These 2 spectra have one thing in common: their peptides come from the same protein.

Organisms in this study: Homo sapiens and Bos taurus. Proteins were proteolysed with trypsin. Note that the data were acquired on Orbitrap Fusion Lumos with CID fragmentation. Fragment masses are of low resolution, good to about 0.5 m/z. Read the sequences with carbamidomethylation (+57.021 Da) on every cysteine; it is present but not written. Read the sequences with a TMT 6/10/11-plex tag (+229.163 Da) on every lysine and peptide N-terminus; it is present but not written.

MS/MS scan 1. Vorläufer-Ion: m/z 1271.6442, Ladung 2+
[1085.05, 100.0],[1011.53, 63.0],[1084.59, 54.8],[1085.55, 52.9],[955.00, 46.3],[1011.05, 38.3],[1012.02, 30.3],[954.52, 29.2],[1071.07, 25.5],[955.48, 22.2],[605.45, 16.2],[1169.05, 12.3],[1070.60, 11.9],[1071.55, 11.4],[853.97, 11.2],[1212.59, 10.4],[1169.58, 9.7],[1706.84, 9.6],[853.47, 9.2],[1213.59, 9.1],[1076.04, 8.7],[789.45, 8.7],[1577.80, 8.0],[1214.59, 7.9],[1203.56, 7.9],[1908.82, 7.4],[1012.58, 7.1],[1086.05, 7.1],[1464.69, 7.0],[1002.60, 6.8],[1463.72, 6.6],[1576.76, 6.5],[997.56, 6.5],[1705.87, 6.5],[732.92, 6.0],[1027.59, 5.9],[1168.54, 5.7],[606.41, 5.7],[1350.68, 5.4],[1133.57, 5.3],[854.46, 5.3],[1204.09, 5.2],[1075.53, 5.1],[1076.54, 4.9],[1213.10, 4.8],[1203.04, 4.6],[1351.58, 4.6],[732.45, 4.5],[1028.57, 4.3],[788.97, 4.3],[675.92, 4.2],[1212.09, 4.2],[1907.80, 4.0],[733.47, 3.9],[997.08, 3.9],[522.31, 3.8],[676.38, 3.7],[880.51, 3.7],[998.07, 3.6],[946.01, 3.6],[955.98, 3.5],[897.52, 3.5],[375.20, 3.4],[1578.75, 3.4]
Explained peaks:
y4 375.20
y5 522.31
b3 605.45
b5 880.51
b6 1027.59
b7 1084.59
b9 1350.68
b10 1463.72
b11 1576.76
b12 1705.87
b12++ 853.47
b14 1907.80
b14++ 954.52
b15++ 1011.05
b18++ 1169.05
b19++ 1212.59
b3 M+1 606.41
b6 M+1 1028.57
b9 M+1 1351.58
b10 M+1 1464.69
b11 M+1 1577.80
Interpretation: LFDQFFGEHLLESDLFPAST
Estimated confidence: confident

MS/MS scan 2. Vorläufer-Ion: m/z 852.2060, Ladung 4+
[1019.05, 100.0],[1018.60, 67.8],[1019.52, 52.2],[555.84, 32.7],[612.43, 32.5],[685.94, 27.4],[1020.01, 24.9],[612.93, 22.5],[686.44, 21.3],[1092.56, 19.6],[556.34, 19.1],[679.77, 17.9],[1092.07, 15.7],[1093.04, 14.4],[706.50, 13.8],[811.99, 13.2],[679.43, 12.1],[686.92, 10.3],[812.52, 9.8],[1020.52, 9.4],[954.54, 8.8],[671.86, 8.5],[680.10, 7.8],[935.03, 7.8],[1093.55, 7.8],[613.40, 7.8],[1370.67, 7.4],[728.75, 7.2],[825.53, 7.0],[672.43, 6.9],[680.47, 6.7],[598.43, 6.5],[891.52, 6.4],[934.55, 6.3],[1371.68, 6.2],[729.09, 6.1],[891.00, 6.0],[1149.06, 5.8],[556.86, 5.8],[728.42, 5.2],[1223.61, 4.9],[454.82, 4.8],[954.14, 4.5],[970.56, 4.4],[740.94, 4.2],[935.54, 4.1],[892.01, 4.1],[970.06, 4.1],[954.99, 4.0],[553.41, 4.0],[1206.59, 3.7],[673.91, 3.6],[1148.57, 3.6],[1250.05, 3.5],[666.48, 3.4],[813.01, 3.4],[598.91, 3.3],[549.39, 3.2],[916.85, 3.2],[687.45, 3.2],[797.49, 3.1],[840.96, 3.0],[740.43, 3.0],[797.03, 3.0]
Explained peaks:
y15++ 891.00
y16++ 934.55
y17++ 970.06
y18++ 1018.60
y18+++ 679.77
y19++ 1092.07
b3 553.41
b4 666.48
b8++ 555.84
b9 1223.61
b9++ 612.43
b10++ 685.94
Interpretation: GEHLLESDLFPASTSLSPFYLRPPSFLR
Estimated confidence: confident

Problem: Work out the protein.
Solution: Alpha-crystallin B chain (CRYAB, P02510, Bos taurus).

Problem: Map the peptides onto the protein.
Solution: LFDQFFGEHLLESDLFPAST (23-42), GEHLLESDLFPASTSLSPFYLRPPSFLR (29-56).

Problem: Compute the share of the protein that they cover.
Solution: 19%, that is 34 of 175 residues.